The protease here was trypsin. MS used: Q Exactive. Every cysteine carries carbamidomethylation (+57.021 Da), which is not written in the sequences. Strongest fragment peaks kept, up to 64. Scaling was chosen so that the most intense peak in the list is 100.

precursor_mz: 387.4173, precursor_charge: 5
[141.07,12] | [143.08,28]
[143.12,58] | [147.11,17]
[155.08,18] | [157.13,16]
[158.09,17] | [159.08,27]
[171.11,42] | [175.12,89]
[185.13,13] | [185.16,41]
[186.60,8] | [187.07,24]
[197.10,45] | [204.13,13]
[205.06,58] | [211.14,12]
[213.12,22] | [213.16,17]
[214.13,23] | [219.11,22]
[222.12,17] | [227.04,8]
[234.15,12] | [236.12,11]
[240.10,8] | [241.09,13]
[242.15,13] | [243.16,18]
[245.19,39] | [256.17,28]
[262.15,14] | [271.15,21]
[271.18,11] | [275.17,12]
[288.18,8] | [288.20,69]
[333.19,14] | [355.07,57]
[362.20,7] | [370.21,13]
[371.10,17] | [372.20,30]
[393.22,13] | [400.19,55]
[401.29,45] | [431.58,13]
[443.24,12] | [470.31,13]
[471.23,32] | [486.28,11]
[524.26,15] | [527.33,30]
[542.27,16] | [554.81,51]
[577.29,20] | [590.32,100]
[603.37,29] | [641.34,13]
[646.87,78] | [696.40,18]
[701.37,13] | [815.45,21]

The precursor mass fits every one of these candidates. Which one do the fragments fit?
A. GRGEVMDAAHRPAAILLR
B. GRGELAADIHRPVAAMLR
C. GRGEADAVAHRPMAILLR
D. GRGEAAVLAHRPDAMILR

D
Matched b and y ions by option: 6 for A, 5 for B, 8 for C and 20 for D.

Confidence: 99%
Identified fragments:
mz,ion
590.32,y10++
175.12,y1
646.87,y11++
288.20,y2
143.12,internal AV-CO
400.19,b4
554.81,y9++
401.29,y3
197.10,b2-NH3
171.11,internal AV
185.16,internal VL-CO
471.23,b5
372.20,a4
603.37,y5
143.08,internal AA
159.08,internal GE-CO
187.07,internal GE
214.13,b2
271.15,b3
815.45,y7
243.16,a3
696.40,y12++
213.16,internal VL
158.09,y1-NH3
157.13,internal LA-CO
542.27,b6
524.26,b6-H2O
242.15,internal AAV
185.13,internal LA
370.21,y9+++
431.58,y11+++
641.34,b7
701.37,b14++
443.24,a5
271.18,y2-NH3
486.28,y8++
236.12,b5++